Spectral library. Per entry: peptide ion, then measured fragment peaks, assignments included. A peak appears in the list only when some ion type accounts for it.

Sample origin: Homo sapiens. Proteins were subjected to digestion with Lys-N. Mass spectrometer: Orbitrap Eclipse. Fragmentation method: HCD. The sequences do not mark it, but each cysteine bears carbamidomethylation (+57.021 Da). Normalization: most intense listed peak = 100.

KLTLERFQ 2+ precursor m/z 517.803
peak_mz 120.0807; intensity 6; ion immonium F
peak_mz 130.0500; intensity 4; ion y_1-NH3+
peak_mz 147.0764; intensity 4; ion y_1+
peak_mz 214.1902; intensity 3; ion a_2+
peak_mz 224.1760; intensity 4; ion b_2-H2O+
peak_mz 225.1574; intensity 3; ion b_2-NH3+
peak_mz 242.1848; intensity 6; ion b_2+
peak_mz 450.2425; intensity 5; ion y_3+
peak_mz 500.2826; intensity 8; ion int(TLER)
peak_mz 508.7968; intensity 8; ion precursor-H2O++
peak_mz 579.2899; intensity 9; ion y_4+
peak_mz 692.3695; intensity 18; ion y_5+
peak_mz 775.4077; intensity 5; ion y_6-H2O+
peak_mz 776.3926; intensity 3; ion y_6-NH3+
peak_mz 793.4178; intensity 100; ion y_6+
peak_mz 889.4915; intensity 2; ion y_7-NH3+
peak_mz 906.5038; intensity 44; ion y_7+
Est. probability: 0.99

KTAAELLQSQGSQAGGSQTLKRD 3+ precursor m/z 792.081
peak_mz 481.2571; intensity 25; ion y_9++
peak_mz 516.7833; intensity 30; ion y_10++
peak_mz 564.3073; intensity 28; ion b_11++
peak_mz 597.3286; intensity 22; ion b_6-NH3+
peak_mz 652.8241; intensity 20; ion y_13++
peak_mz 727.4463; intensity 41; ion b_7+
peak_mz 760.3815; intensity 31; ion y_15++
peak_mz 786.0698; intensity 38; ion precursor-H2O+++
peak_mz 815.4013; intensity 24; ion y_16-H2O++
peak_mz 824.4134; intensity 43; ion y_16++
peak_mz 855.5021; intensity 47; ion b_8+
peak_mz 880.9443; intensity 29; ion y_17++
peak_mz 904.4969; intensity 30; ion y_8+
peak_mz 937.4938; intensity 27; ion y_18++
peak_mz 961.4879; intensity 100; ion y_9+
peak_mz 1032.5383; intensity 84; ion y_10+
peak_mz 1037.5179; intensity 34; ion y_20++
peak_mz 1073.0569; intensity 46; ion y_21++
peak_mz 1123.5609; intensity 30; ion y_22++
peak_mz 1160.5978; intensity 28; ion y_11+
Est. probability: 0.99